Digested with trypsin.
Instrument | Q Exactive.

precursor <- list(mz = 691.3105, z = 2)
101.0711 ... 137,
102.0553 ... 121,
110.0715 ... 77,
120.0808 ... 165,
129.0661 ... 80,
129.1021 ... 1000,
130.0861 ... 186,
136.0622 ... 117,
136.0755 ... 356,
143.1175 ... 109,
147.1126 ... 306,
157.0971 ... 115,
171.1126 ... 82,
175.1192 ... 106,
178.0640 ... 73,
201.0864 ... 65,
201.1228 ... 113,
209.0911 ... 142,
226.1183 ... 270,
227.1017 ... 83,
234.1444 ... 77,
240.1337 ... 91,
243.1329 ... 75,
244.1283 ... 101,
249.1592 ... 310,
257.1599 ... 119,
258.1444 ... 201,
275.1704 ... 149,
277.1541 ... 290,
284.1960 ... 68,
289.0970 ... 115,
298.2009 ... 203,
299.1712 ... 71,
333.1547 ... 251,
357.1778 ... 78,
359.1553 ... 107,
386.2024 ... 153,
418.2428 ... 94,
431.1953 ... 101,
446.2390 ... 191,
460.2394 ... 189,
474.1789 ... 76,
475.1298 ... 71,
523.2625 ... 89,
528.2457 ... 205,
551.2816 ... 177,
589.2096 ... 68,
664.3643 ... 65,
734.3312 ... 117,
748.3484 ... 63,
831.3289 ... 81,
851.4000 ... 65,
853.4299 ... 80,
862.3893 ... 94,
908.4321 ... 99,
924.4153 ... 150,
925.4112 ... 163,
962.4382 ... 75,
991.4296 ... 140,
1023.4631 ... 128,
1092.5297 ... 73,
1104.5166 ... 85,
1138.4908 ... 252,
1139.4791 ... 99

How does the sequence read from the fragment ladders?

The uncharged mass of the precursor at m/z 691.3105 (2+) is 1380.606 Da.

Starting from water plus a proton (19.018), the y series reads from the C-terminus:
y1 147.1126: +128.0948 = K
y2 275.1704: +128.0578 = Q
y4 551.2816: +276.1112 = a gap that fits E + F (order open)
y5 664.3643: +113.0827 = L/I
y7 908.4321: +244.0678 = a gap that fits D + E (order open)
y8 1023.4631: +115.0310 = D
y9 1138.4908: +115.0277 = D
MH+ - last y ion: 243.12 = a gap that fits D + K, or R + S (order open)

b ions, from the N-terminus, starting at a proton (1.007):
b2 244.1283: +243.1210 = a gap that fits D + K, or R + S (order open)
b3 359.1553: +115.0270 = D
b4 474.1789: +115.0236 = D
b5 589.2096: +115.0307 = D
b7 831.3289: +242.1193 = a gap that fits E + L/I, or K + N, or N + Q (order open)

Between the cleavages of b 589.2096 and y 664.3643, by the precursor mass: 129.05 = E

What the steps support is (243.1210 Da)DDDEL(276.1112 Da)QK; they leave the rest open. I and L are not distinguished.

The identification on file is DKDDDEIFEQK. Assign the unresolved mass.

- DK: calculated 243.122, observed 243.1210
- FE: calculated 276.111, observed 276.1112
Calculated mass 1380.605 Da; observed 1380.606 Da.

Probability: 99%
Peak annotations: [(101.0711, "imm. Q"), (102.0553, "imm. E"), (120.0808, "imm. F"), (129.1021, "y1-H2O"), (130.0861, "y1-NH3"), (147.1126, "y1"), (226.1183, "b2-H2O"), (227.1017, "b2-NH3"), (244.1283, "b2"), (257.1599, "y2-H2O"), (258.1444, "y2-NH3"), (275.1704, "y2"), (359.1553, "b3"), (386.2024, "y3-H2O"), (474.1789, "b4"), (475.1298, "int DDDE"), (551.2816, "y4"), (589.2096, "b5"), (664.3643, "y5"), (831.3289, "b7"), (908.4321, "y7"), (1023.4631, "y8"), (1138.4908, "y9")]